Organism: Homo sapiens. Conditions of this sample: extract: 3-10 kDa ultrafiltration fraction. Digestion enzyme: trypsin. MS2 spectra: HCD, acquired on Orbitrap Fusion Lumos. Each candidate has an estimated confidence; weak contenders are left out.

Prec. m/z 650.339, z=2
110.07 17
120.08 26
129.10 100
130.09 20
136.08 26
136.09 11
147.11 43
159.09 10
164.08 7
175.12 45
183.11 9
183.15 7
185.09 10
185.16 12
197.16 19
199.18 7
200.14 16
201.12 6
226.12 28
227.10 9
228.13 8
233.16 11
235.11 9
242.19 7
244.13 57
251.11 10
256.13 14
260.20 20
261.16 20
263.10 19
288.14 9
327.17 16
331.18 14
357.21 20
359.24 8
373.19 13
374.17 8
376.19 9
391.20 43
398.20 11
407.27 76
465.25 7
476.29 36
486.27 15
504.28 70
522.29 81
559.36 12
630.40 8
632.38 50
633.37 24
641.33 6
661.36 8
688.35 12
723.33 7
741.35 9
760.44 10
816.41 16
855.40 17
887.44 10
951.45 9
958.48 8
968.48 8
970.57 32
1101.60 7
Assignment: [Delta:H(2)C(2)]-HSTIFENLANK (prob. 70%)
Precursor neutral mass: 1298.663 Da
Ion assignments:
- 129.10: y1-H2O
- 244.13: y2-NH3
- 147.11: y1
- 120.08: imm. F
- 130.09: y1-NH3
- 261.16: y2
- 855.40: b7
- 110.07: imm. H
- 136.09: a1
- 251.11: b2
- 951.45: b8-NH3
- 741.35: b6
- 968.48: b8
- 164.08: b1
- 465.25: b4
- 641.33: p-H2O++